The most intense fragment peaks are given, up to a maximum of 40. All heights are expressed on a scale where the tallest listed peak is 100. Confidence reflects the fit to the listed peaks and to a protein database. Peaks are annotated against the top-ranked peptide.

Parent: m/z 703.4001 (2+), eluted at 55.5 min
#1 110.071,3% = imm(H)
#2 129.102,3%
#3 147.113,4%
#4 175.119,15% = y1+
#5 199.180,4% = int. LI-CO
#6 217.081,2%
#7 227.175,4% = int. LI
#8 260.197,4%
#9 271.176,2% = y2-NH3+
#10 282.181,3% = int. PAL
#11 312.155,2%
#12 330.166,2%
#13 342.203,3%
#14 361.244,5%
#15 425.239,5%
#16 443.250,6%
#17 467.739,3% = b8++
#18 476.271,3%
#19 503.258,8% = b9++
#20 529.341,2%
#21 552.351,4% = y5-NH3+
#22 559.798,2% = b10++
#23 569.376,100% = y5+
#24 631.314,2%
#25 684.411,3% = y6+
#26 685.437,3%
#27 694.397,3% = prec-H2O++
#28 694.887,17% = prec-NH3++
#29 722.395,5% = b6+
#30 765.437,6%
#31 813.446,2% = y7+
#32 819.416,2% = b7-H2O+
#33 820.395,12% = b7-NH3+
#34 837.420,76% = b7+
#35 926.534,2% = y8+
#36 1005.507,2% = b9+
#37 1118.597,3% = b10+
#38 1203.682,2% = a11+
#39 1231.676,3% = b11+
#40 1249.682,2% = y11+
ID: RVSHIEDPALIR, 0.99
PTMs: none
Molecular formula: C61H104N20O18
Calculated mass: 1404.7837 Da
Bond coverage: 9 of 11
Stretches of unproven order: V2-H4

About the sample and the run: The specimen is from Mus musculus. Sample conditions: genotype: wild type. The digestion used trypsin. Instrument and fragmentation method: Q Exactive Plus, HCD.